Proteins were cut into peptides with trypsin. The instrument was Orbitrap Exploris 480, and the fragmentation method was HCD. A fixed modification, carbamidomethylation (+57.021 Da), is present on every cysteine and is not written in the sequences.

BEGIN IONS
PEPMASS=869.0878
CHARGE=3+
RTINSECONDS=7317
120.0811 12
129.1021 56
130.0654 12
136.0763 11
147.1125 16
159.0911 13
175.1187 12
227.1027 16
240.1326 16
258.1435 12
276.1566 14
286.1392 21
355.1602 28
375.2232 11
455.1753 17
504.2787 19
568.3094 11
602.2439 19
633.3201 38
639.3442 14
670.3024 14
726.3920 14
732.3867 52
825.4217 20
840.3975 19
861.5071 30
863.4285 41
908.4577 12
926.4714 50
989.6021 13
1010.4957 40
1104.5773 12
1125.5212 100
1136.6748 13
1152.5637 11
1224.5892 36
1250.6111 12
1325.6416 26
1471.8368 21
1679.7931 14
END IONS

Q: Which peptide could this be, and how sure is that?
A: AEKPAAAWTPEQTVDFMVESLER
Conf.: 99%

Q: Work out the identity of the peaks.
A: 175.1187 [y1], 504.2787 [y4], 633.3201 [y5], 732.3867 [y6], 863.4285 [y7], 1010.4957 [y8], 1125.5212 [y9], 1224.5892 [y10], 1325.6416 [y11], 1679.7931 [y14], 840.3975 [y14^2], 568.3094 [b6], 639.3442 [b7], 825.4217 [b8], 926.4714 [b9], 1152.5637 [b11], 240.1326 [b5-18^2], 908.4577 [b9-18], 227.1027 [int. PE], 258.1435 [int. EK], 355.1602 [int. PEQ], 670.3024 [int. PEQTVD], 120.0811 [imm. F], 159.0911 [imm. W]

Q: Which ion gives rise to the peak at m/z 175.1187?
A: The m/z 175.1187 peak is y1, meaning the last residue (R), charge 1+.

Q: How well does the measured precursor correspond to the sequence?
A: Theoretical m/z 869.0916; mass error -4.4 ppm.